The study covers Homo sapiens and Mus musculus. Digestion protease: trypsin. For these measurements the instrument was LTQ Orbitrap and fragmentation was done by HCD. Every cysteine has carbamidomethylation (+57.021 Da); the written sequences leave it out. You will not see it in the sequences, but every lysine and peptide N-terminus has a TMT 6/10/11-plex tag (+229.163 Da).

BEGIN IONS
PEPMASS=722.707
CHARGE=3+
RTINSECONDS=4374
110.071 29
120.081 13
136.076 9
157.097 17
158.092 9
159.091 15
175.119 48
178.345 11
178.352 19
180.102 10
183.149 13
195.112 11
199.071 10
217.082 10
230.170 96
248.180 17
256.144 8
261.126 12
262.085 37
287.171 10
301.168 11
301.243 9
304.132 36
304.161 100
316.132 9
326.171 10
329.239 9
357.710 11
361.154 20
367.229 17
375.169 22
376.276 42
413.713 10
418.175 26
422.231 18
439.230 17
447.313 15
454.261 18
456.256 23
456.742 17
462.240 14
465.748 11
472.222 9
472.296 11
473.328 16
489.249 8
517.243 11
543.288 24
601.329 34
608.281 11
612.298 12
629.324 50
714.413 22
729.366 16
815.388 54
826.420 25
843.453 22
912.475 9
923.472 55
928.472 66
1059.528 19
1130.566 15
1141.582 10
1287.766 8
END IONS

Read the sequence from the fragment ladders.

With m/z 722.707 and charge 3+, the precursor has a neutral mass of 2165.099 Da.

y series, read from the C-terminus, starting from water plus a proton (19.018):
y1 175.119: +156.101 = R
y ion 456.256: +281.137 = a gap that this step does not resolve
y ion 543.288: +87.032 = S
y ion 729.366: +186.078 = W
y ion 826.420: +97.054 = P
y ion 923.472: +97.052 = P
MH+ - last y ion: 1242.63 = a gap that this step does not resolve

b fragments, read from the N-terminus, starting with one proton (1.007):
b1 367.229: +366.222 = H with the terminal +229.16
b2 454.261: +87.032 = S
b3 601.329: +147.068 = F
b4 714.413: +113.084 = L/I
b5 843.453: +129.040 = E
b7 1059.528: +216.075 = a gap, perhaps D + T, or E + S
b8 1130.566: +71.038 = A

Between the cleavages of b 1130.566 and y 923.472, by the precursor mass: 113.08 = L/I

That gives HSFLE<gap 216.075>ALPPWS<gap 281.137>R; these steps do not settle the rest. L is written for L/I.

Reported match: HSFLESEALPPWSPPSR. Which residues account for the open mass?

The gap of 216.075 is SE, calculated 216.075.
The gap of 281.137 is PPS, calculated 281.138.
Total: 2165.111 Da calculated, 2165.099 Da from the precursor.

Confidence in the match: 0.99
What each peak is: 230.170: tag ion; 923.472: y8; 175.119: y1; 601.329: b3; 110.071: imm. H; 826.420: y7; 543.288: y5; 456.256: y4; 714.413: b4; 843.453: b5; 1059.528: b7; 454.261: b2; 422.231: b5^2; 456.742: b6-H2O^2; 367.229: b1; 439.230: y4-NH3; 729.366: y6; 159.091: imm. W; 1130.566: b8; 462.240: y8^2; 120.081: imm. F; 301.168: b3^2; 357.710: b4^2; 465.748: b6^2; 413.713: y7^2; 158.092: y1-NH3; 912.475: b6-H2O